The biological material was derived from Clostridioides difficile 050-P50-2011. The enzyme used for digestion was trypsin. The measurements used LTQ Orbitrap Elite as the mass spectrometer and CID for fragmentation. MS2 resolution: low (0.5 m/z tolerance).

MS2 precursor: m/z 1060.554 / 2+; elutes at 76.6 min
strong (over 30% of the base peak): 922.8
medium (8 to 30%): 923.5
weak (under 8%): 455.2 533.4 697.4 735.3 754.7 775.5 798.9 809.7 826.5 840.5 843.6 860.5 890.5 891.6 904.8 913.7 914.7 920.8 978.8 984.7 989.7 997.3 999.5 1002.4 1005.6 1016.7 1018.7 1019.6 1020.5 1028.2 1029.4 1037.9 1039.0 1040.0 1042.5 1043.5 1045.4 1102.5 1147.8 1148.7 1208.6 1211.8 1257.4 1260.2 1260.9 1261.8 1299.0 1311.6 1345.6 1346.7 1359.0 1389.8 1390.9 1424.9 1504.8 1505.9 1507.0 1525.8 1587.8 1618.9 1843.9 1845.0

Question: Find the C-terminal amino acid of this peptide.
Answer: Lysine (K).

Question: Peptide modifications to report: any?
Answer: No, nothing to report.

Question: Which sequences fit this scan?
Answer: YIPEIDELEKDLELTTAK
Probability correct: 0.99
Close rivals: -

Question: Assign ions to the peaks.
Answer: y5 at 533.4, y7 at 775.5, y8 at 890.5, y9 at 1018.7, y10 at 1147.8, y11 at 1260.9, y12 at 1389.8, y13 at 1504.8, y14++ at 809.7, y16++ at 922.8, b13 at 1587.8, y16-H2O++ at 913.7, y8 M+1 at 891.6, y9 M+1 at 1019.6, y11 M+1 at 1261.8, y13 M+1 at 1505.9

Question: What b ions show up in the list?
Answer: b13.